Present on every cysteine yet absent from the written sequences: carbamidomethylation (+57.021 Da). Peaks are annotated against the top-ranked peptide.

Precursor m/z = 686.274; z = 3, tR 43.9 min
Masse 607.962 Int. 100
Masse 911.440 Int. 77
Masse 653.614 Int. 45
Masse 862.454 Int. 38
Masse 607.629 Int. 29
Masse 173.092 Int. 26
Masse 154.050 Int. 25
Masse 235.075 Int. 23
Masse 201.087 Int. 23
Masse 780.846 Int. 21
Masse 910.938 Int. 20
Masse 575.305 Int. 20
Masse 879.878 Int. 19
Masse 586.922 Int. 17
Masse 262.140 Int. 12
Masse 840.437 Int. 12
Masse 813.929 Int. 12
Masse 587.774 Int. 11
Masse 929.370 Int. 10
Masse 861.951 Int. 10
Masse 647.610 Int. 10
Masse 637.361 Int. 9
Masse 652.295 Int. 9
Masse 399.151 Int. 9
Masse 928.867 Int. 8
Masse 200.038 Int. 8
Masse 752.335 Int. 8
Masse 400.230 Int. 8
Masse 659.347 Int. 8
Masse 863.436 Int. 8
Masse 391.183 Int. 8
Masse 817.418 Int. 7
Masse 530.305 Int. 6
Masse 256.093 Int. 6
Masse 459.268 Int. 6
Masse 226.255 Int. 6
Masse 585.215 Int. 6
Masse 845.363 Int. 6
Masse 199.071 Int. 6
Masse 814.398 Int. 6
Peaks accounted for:
ion	m/z
y2 +DK	262.14
y3 +E	391.18
y10^2	587.77
y11^2 +E	652.30
y13^2 +EA	752.34
y14^2 +G	780.85
y15^2 +E	845.36
y16^2 +S[+79.9663]	928.87
b2 +AE	201.09
y16-98^2	879.88
b4-98	399.15
b6-98	585.22
a2	173.09
parent-98^3	653.61
y16^2 isotope	929.37
Candidate peptides:
#1 AES[+79.9663]EGEAEGM[+15.9949]ESHLIEDK (99%)
Formula: C79H126N21O39PS | Theoretical neutral mass: 2055.7980 Da | Matched intensity: 32% | Neutral mass: 2055.800 Da | Stretches of unproven order: A1-E2, E6-A7, G9-I15, D17-K18

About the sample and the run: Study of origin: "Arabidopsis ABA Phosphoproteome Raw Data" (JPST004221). Sample from Arabidopsis thaliana. Recorded for this sample: strain: Col-0; genotype: wild type; material: shoot; treatment: abscisic acid (ABA); dose: 50 µM; time: 90 min; extract: phosphopeptide enrichment (HAMMOC). Digestion protease: trypsin. The peptide ions were fragmented by HCD; the mass spectrometer was Q Exactive.